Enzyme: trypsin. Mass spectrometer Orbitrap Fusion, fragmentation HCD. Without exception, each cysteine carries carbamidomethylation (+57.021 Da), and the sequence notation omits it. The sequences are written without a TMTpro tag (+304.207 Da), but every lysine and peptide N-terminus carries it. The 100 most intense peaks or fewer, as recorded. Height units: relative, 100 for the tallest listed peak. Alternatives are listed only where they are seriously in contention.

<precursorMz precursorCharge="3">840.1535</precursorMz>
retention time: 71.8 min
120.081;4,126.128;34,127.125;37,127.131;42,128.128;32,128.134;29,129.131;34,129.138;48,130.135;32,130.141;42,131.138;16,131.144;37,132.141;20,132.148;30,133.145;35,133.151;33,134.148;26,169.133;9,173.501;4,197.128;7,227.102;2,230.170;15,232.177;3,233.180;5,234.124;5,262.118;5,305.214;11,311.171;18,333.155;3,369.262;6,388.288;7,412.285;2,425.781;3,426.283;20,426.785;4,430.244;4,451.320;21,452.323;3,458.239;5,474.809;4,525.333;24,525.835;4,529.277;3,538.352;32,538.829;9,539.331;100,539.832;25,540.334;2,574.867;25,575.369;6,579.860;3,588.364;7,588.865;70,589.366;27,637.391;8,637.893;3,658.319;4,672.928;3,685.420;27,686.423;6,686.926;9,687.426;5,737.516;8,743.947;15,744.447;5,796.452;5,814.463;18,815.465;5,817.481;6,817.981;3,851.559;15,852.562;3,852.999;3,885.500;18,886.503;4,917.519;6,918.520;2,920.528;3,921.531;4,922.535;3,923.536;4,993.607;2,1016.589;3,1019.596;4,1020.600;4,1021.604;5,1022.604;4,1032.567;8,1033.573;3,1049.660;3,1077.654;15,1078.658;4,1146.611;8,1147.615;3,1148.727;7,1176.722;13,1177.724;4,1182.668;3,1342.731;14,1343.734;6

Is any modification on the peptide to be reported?
Negative.

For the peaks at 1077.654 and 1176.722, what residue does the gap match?
A gap of 99.068 fits valine (V), residue mass 99.068.

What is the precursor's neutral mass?
That works out to 2517.439 Da: (m/z − 1.00728) × 3.

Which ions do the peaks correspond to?
- b4^2, 539.33
- b5^2, 588.87
- reporter, 129.14
- reporter, 127.13
- reporter, 130.14
- reporter, 131.14
- reporter, 127.13
- reporter, 133.15
- reporter, 126.13
- reporter, 129.13
- reporter, 133.15
- reporter, 130.14
- reporter, 128.13
- y2, 538.35
- reporter, 132.15
- reporter, 128.13
- b5^2+i, 589.37
- y3, 685.42
- reporter, 134.15
- b4^2+i, 539.83
- y1, 451.32
- b2^2, 426.28
- reporter, 132.14
- internal PVN, 311.17
- y4, 814.46
- y5, 885.50
- reporter, 131.14
- b4, 1077.65
- b8^2, 743.95
- b2, 851.56
- y9, 1342.73
- b5, 1176.72
- intact tag, 305.21
- b7^2, 686.93
- internal VP-CO, 169.13
- y6, 1032.57
- b6^2, 637.39
- b1, 737.52
- y7, 1146.61
- a5, 1148.73
- internal VP, 197.13
- b11^2, 917.52
- b9^2, 817.48
- y3+i, 686.42
- b1^2, 369.26
- y9+i, 1343.73
- y4+i, 815.47
- internal NF-CO, 234.12
- internal PVNF, 458.24
- b8^2+i, 744.45
- y4-H2O, 796.45
- internal NF, 262.12
- b7^2+i, 687.43
- b5+i, 1177.72
- y5+i, 886.50
- b4+i, 1078.66
- internal PVNFAE, 658.32
- imm. F, 120.08
- b3^2, 474.81
- b2^2+i, 426.79
- internal NFA, 333.16
- b10^2, 853.00
- a4, 1049.66
- b2+i, 852.56
- internal PVNFA, 529.28
- y7+i, 1147.62
- b9^2+i, 817.98
- b5-H2O^2, 579.86
- b6^2+i, 637.89
- y6+i, 1033.57
- y1+i, 452.32
- b4^2+2i, 540.33
- internal PE, 227.10

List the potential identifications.
KNPEVPVNFAEFSK - 0.99

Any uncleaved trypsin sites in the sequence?
After K1; 1 in total.